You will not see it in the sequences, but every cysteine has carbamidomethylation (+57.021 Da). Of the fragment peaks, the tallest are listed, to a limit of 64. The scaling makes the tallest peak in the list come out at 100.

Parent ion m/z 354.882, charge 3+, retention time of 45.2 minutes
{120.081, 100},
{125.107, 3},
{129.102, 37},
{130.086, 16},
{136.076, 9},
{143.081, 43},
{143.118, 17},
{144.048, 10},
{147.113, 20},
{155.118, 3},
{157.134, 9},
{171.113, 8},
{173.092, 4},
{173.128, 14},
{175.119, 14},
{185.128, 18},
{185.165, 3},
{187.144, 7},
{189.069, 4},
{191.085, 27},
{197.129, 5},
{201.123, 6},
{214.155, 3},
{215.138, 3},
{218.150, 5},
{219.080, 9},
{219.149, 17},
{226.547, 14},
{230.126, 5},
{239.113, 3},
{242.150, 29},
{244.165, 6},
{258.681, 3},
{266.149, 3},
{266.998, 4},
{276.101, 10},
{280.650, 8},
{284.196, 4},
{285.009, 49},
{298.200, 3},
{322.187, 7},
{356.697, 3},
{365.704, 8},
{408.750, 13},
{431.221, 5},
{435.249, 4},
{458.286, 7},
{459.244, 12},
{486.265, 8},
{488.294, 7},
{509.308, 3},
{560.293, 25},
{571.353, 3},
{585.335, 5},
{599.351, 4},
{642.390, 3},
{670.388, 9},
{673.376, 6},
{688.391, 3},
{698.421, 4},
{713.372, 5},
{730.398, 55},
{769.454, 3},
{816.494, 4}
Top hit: FVTIRDIAK [99%]
Mods: none
Chemical formula: C49H83N13O13
Theoretical neutral mass: 1061.6233 Da
Matched intensity: 32%
Organism: Fervidobacterium pennivorans
Measured neutral mass: 1061.624 Da
Order not fixed by the main ion series: T3-I7
Marked peaks:
immonium F: 120.081
y1-H2O: 129.102
y1-NH3: 130.086
y1: 147.113
y2-NH3: 201.123
y2: 218.150
a2: 219.149
y7^2: 408.750
y8^2: 458.286
TIRD internal: 486.265
y5-NH3: 585.335
y6-NH3: 698.421
y7: 816.494

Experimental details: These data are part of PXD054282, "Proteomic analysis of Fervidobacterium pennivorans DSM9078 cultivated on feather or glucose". Biological source: Fervidobacterium pennivorans DSM 9078. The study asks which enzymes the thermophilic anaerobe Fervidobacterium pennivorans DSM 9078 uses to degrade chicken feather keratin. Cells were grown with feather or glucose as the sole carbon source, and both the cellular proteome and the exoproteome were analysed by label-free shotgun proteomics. Recorded for this sample: strain: DSM 9078; genome: CP003260. Enzyme: trypsin. Acquired on Orbitrap Exploris 480.